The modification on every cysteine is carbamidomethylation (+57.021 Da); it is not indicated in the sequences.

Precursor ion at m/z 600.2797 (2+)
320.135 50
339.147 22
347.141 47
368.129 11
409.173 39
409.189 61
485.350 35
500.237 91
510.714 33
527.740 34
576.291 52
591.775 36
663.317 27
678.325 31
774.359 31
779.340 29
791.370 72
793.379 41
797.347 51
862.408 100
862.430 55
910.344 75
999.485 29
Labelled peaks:
m/z 500.237: y9++
m/z 791.370: y7
m/z 409.189: b4
m/z 862.430: y8
m/z 576.291: y5
m/z 320.135: b3-H2O
m/z 591.775: parent-NH3++
m/z 774.359: y7-NH3
m/z 999.485: y9
m/z 663.317: y6
Candidates, best first:
1. EAHAQSVGMNR	near certain
PTMs: none
Formula: C47H78N18O17S
Theoretical neutral mass: 1198.5513 Da
Protein's organism: Bos taurus
Observed mass: 1198.545 Da
Order not shown by the fragments: E1-A2, V7-R11

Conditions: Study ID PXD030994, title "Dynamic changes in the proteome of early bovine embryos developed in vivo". The sample analysed here came from Bos taurus. Conditions of this sample: strain: Holstein (donor dams); material: pooled embryos; setting: developed in vivo; time: blastocyst. The peptides come from proteins digested with trypsin. For these measurements the instrument was timsTOF Pro.